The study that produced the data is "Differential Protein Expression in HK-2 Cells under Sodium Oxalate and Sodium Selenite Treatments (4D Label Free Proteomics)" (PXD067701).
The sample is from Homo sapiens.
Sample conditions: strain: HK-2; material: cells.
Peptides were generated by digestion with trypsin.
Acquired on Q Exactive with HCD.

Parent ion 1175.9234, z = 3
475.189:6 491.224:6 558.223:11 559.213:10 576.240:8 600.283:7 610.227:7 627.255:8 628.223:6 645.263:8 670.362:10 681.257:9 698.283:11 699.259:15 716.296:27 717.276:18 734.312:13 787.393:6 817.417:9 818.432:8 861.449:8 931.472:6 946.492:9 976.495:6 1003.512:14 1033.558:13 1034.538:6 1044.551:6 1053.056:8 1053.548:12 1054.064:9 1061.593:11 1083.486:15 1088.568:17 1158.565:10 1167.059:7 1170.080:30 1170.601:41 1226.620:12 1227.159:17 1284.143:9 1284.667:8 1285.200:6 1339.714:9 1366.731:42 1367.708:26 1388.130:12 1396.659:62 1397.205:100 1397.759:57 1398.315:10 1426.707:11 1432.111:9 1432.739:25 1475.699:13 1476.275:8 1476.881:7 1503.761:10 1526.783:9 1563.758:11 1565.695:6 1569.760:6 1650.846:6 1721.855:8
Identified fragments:
- y5, 491.224
- y10, 976.495
- y12, 1170.601
- y14, 1366.731
- y15, 1503.761
- y16, 1650.846
- y17, 1721.855
- y17^2+, 861.449
- y19^2+, 946.492
- y20^2+, 1003.512
- y21^2+, 1053.056
- y22^2+, 1088.568
- y23^2+, 1170.080
- y24^2+, 1226.620
- y25^2+, 1284.143
- y27^2+, 1397.205
- y28^2+, 1432.739
- y30^2+, 1526.783
- y16-NH3^2+, 817.417
- y21-NH3^2+, 1044.551
- b6-NH3, 558.223
- b8-NH3, 716.296
- y21^2+ 13C, 1053.548
Best hit: SNGTNTSAPQ(+0.98)DIYAVNGIAFHPVHGTLATVGSDGR
Match probability: 60%
Lower-ranked matches: SN(+0.98)GTNTSAPQDIYAVNGIAFHPVHGTLATVGSDGR 30%; SNGTN(+0.98)TSAPQDIYAVNGIAFHPVHGTLATVGSDGR 5%
Too few site-determining ions to place the modification firmly.
Source protein: mRNA export factor RAE1 (RAE1, P78406)
Location: 262-296